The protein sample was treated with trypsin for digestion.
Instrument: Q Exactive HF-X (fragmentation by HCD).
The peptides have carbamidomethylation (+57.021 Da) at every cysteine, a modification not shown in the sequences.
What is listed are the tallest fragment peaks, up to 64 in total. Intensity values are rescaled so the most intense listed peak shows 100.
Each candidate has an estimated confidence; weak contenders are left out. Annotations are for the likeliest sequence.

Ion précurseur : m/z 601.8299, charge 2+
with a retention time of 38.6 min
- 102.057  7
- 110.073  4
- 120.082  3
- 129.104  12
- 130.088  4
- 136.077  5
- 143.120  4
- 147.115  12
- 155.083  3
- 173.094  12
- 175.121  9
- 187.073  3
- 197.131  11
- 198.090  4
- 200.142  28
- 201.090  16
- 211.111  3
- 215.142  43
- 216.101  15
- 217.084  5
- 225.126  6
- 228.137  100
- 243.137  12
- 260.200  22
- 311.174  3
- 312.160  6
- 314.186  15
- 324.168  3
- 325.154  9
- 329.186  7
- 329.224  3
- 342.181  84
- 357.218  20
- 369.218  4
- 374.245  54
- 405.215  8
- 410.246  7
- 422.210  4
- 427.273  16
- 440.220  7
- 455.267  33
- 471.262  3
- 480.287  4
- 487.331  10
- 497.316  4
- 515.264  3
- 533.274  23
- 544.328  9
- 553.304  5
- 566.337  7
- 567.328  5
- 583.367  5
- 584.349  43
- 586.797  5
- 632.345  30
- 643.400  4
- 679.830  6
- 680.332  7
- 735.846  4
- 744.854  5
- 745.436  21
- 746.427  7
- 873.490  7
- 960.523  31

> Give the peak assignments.
175.121 y1 +R; 405.215 y3 +TE; 533.274 y4 +Q; 632.345 y5 +V; 745.436 y6 +L; 873.490 y7 +Q; 960.523 y8 +S; 243.137 b2 +EI; 515.264 y4-H2O; 225.126 b2-H2O; 312.160 b3-H2O; 440.220 b4-H2O; 553.304 b5-H2O; 102.057 a1; 215.142 a2; 311.174 internal-ISQ-H2O; 329.186 internal-ISQ

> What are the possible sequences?
EISQLVQTER
Reliability: 99%

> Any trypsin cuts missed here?
Count: 0.

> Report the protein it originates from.
Hemolysin family protein (RAK27_15565, A0AAW9JWR3, Carnobacterium maltaromaticum), residues 238 to 247.